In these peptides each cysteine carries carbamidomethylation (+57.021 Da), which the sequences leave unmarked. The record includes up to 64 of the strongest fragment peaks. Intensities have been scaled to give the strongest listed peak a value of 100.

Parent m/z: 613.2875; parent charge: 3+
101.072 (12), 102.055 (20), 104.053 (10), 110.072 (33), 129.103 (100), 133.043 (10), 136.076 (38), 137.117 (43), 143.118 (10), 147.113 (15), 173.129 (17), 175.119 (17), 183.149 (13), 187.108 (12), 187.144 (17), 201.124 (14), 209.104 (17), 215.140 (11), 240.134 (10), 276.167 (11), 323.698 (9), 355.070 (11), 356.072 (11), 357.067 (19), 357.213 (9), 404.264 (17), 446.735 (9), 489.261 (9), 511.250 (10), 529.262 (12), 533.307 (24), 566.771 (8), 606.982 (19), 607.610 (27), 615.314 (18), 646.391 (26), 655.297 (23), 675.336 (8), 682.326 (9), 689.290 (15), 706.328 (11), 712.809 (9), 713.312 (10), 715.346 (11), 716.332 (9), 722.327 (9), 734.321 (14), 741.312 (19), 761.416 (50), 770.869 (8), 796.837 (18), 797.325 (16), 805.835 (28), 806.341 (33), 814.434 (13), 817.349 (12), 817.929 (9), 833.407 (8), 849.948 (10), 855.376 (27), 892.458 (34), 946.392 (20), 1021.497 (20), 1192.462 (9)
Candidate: KVEGDCQEMDLEKTR
Assignment confidence: 99%
Lower-ranked matches: none in contention
Modifications: only the fixed ones
Theoretical neutral mass: 1836.8346 Da
Explained intensity: 51%
Bond coverage: 14 of 14
Organism: Homo sapiens
Precursor neutral mass: 1836.841 Da
Stretches of unproven order: none
Fragment matches: 761.416 y6 | 892.458 y7 | 806.341 y13 2+ isotope | 805.835 y13 2+ | 855.376 y14 2+ | 607.610 p-NH3 3+ | 646.391 y5 | 533.307 y4 | 655.297 y10 2+ | 946.392 b8 | 102.055 E immonium | 1021.497 y8 | 741.312 y12 2+ | 796.837 y13-H2O 2+ | 404.264 y3 | 175.119 y1 | 797.325 y13-NH3 2+ | 689.290 b6 | 529.262 b5 | 817.349 b7 | 101.072 Q immonium | 276.167 y2 | 133.043 C(cam) immonium | 104.053 M immonium | 511.250 y8 2+ | 713.312 y11 2+ isotope | 1192.462 b10 | 712.809 y11 2+ | 357.213 b3 | 323.698 y5 2+ | 446.735 y7 2+ | 566.771 y9-NH3 2+

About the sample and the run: Species sampled: Homo sapiens. The proteins were cleaved with trypsin. Fragmentation: HCD.